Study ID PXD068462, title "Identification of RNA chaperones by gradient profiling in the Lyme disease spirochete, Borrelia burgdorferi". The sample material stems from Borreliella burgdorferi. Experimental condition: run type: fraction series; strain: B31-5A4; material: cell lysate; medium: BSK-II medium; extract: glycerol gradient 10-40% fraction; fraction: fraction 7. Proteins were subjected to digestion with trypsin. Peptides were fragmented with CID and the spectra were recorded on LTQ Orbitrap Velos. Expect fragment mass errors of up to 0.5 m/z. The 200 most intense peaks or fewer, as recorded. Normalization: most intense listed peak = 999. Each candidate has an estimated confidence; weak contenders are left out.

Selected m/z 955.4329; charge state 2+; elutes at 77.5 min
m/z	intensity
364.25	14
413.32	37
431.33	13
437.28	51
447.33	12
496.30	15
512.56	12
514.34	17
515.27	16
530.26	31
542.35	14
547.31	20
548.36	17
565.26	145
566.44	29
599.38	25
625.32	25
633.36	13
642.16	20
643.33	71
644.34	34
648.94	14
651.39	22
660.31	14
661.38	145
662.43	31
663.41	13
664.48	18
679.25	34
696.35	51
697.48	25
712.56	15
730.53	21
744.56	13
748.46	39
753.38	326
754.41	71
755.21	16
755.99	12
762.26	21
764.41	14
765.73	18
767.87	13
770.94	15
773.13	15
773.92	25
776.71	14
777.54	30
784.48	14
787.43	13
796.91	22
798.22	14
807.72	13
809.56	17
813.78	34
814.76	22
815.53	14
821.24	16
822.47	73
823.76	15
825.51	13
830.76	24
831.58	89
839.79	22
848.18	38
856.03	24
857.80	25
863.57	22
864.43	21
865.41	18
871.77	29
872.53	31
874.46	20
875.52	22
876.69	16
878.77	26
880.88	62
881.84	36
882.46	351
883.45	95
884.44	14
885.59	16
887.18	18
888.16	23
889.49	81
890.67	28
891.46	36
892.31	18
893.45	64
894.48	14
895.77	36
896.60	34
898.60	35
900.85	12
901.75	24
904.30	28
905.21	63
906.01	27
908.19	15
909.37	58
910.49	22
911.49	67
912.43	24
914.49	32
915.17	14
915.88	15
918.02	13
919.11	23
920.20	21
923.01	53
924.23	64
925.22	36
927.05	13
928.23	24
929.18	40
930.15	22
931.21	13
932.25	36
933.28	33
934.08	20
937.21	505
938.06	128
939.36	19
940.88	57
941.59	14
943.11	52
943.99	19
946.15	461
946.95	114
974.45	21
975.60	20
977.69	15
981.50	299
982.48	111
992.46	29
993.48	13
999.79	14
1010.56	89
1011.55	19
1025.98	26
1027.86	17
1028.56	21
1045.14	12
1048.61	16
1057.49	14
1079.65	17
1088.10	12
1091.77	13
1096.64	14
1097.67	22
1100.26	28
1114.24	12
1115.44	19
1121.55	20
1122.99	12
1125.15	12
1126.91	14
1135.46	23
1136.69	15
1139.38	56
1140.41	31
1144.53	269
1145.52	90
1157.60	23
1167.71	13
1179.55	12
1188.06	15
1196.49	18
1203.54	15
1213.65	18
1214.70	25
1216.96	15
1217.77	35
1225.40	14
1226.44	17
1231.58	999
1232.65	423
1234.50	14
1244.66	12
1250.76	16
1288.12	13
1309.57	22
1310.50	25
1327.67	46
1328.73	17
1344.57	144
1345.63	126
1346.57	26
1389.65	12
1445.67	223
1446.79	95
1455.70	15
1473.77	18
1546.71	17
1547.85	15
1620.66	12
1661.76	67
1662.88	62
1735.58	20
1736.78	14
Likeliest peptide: TFDTTISYVEGMQFDR
Estimated confidence: high, 99%
Elemental formula: C84H124N20O29S | Theoretical neutral mass: 1908.8564 Da | Precursor mass error: -2.7 ppm | Share of listed intensity explained: 53% | Backbone bonds with an ion: 11 of 15 | Source protein: Chaperonin GroEL (groEL, P0C923) | Position in protein: 181-196 | Residues the ladder does not order: T1-F2, Q13-R16
Peak annotations: 565.26 -> y4, 696.35 -> y5, 753.38 -> y6, 882.46 -> y7, 981.50 -> y8, 1144.53 -> y9, 1231.58 -> y10, 1344.57 -> y11, 1445.67 -> y12, 773.92 -> y13²⁺, 1661.76 -> y14, 831.58 -> y14²⁺, 1028.56 -> b9, 1157.60 -> b10, 1345.63 -> b12, 547.31 -> y4-H2O, 661.38 -> b6-H2O, 748.46 -> b7-H2O, 911.49 -> b8-H2O, 1010.56 -> b9-H2O, 651.39 -> a6, 946.15 -> precursor-H2O²⁺, 566.44 -> y4 13C, 662.43 -> b6-H2O 13C, 697.48 -> y5 13C, 754.41 -> y6 13C, 883.45 -> y7 13C, 912.43 -> b8-H2O 13C, 982.48 -> y8 13C, 1011.55 -> b9-H2O 13C, 1145.52 -> y9 13C, 1232.65 -> y10 13C, 1346.57 -> b12 13C, 1446.79 -> y12 13C, 1662.88 -> y14 13C